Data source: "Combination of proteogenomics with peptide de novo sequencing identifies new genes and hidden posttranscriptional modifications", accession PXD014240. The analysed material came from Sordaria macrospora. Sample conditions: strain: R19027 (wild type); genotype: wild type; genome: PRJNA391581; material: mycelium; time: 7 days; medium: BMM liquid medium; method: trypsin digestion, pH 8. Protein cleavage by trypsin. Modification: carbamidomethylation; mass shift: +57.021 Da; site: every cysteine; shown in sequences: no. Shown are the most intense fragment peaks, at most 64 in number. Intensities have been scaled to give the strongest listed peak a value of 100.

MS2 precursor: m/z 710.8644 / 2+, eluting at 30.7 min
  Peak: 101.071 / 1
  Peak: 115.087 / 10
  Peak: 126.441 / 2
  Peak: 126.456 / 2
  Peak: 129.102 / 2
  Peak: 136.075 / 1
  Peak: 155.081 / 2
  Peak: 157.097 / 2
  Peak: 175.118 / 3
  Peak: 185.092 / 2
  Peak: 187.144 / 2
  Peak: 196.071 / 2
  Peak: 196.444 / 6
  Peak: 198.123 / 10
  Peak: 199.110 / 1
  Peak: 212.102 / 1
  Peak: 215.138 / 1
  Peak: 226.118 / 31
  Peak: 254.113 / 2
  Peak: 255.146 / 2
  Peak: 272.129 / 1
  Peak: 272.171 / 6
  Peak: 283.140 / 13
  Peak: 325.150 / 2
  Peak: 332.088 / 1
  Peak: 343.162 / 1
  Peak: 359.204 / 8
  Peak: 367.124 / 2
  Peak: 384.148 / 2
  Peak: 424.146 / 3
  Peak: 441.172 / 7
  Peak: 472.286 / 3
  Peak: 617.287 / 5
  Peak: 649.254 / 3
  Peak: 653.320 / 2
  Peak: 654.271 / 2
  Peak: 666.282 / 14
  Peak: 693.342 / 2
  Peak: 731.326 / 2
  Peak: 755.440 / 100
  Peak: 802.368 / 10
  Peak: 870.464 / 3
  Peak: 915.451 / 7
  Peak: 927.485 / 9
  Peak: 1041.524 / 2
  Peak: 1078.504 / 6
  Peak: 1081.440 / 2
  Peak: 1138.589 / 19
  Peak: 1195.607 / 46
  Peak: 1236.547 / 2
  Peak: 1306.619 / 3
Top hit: PQGPNGDPSVLSPR (very high, 99%)
Molecular formula: C60H97N19O21
Calculated mass: 1419.7106 Da
Intensity explained: 76%
Bonds covered: 10 of 13
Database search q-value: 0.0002
Protein's organism: Sordaria macrospora
Matched peaks: 101.07 -> immonium Q | 155.08 -> int(GP) | 157.10 -> int(PS-CO) | 175.12 -> y1+ | 185.09 -> int(PS) | 198.12 -> a2+ | 212.10 -> int(PN) | 226.12 -> b2+ | 255.15 -> a3+ | 272.17 -> y2+ | 283.14 -> b3+ | 359.20 -> y3+ | 384.15 -> int(PNGD) | 472.29 -> y4+ | 649.25 -> b7-NH3+ | 666.28 -> b7+ | 755.44 -> y7+ | 870.46 -> y8+ | 927.49 -> y9+ | 1041.52 -> y10+ | 1138.59 -> y11+ | 1195.61 -> y12+